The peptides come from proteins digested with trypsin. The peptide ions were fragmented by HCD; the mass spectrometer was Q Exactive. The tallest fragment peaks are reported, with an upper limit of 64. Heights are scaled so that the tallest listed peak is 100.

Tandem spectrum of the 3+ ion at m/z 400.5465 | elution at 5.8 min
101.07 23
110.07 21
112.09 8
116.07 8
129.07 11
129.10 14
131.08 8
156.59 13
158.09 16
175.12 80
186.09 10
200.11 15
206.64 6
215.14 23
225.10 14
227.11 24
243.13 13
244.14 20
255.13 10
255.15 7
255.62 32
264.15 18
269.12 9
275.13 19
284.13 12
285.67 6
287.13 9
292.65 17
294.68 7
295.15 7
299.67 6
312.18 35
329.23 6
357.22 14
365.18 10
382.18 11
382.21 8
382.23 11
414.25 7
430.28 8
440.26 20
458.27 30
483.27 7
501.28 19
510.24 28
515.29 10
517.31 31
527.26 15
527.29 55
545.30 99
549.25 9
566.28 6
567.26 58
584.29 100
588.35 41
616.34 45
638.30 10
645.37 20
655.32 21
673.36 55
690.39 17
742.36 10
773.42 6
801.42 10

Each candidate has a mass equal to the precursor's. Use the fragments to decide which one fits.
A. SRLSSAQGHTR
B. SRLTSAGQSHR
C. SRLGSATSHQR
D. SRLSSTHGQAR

Choice B, SRLTSAGQSHR.

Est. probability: 0.99
Fragment ions: y(5) (584.29), b(5) (545.30), y(1) (175.12), y(5)-NH3 (567.26), b(5)-H2O (527.29), b(7) (673.36), b(6) (616.34), a(6) (588.35), y(2) (312.18), y(4)-NH3²⁺ (255.62), a(5) (517.31), b(4) (458.27), y(4)-NH3 (510.24), b(2)-NH3 (227.11), internal-LT (215.14), immonium Q (101.07), y(6) (655.32), immonium H (110.07), b(2) (244.14), a(7) (645.37), b(4)-H2O (440.26), b(5)-H2O²⁺ (264.15), y(5)²⁺ (292.65), y(1)-NH3 (158.09), y(3)²⁺ (200.11), y(4) (527.26), internal-SH (225.10), b(3) (357.22), y(2)²⁺ (156.59), y(5)-NH3²⁺ (284.13), internal-AG (129.07), y(3)-NH3 (382.18), y(4)-H2O²⁺ (255.13), internal-GQ (186.09), b(8) (801.42), y(7) (742.36), y(6)-NH3 (638.30), immonium R-NH3 (112.09), a(4) (430.28), y(2)-NH3 (295.15), a(8) (773.42), a(3) (329.23), b(6)-H2O²⁺ (299.67), y(5)-H2O (566.28)